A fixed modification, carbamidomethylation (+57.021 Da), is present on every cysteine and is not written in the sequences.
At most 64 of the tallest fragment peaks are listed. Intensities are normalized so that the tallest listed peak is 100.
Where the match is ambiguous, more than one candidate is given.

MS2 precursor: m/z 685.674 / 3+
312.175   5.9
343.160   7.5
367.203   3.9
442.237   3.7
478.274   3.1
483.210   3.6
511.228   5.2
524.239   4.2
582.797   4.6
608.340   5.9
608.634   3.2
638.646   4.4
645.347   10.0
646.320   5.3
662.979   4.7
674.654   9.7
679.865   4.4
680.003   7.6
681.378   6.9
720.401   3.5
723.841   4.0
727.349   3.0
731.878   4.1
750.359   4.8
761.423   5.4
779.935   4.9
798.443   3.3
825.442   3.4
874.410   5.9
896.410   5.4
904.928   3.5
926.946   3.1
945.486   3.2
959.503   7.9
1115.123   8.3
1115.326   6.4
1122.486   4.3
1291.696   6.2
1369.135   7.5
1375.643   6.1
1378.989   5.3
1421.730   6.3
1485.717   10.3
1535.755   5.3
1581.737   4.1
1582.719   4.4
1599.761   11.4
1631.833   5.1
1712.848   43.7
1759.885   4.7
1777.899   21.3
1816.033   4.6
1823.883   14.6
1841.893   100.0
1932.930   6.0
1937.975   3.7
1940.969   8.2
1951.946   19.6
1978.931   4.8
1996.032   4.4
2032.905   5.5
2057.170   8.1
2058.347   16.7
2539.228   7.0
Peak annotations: {"y(2)": 312.175, "y(5)": 645.347, "y(7)": 874.410, "y(8)++": 511.228, "y(9)": 1122.486, "y(12)": 1485.717, "y(13)": 1599.761, "y(14)": 1712.848, "y(15)": 1841.893, "y(16)": 1940.969, "b(3)": 343.160, "y(12)-CH4SO": 1421.730, "y(13)-H2O": 1581.737, "y(13)-NH3": 1582.719, "y(15)-CH4SO": 1777.899, "y(15)-H2O": 1823.883, "b(10)-NH3++": 582.797, "precursor-NH3+++": 680.003, "int(LNIH)": 478.274}
Ranking:
1. NVELNIHLTM[+15.9949]NDFSVHR | 0.99
Modifications: oxidation on M10 | Elemental formula: C88H139N27O28S | Monoisotopic mass: 2054.0004 Da | Bond coverage: 10 of 16 | Species: Mus musculus | Neutral mass: 2054.000 Da | Stretches of unproven order: I6-L8, N11-D12, F13-V15, H16-R17

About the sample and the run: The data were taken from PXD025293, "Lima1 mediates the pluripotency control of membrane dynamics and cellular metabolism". Organism of origin: Mus musculus. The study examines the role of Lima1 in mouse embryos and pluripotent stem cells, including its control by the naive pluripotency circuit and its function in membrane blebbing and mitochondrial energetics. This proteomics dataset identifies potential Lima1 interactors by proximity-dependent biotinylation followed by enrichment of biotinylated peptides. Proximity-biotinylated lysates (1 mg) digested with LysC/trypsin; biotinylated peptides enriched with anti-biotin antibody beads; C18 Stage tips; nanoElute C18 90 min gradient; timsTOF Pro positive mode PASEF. Sample details: treatment: proximity-dependent biotinylation of Lima1 interactors; extract: anti-biotin antibody enrichment of biotinylated peptides. The digestion used trypsin. The measurements were made on timsTOF Pro. Note that fragments of known charge are reported as if singly charged.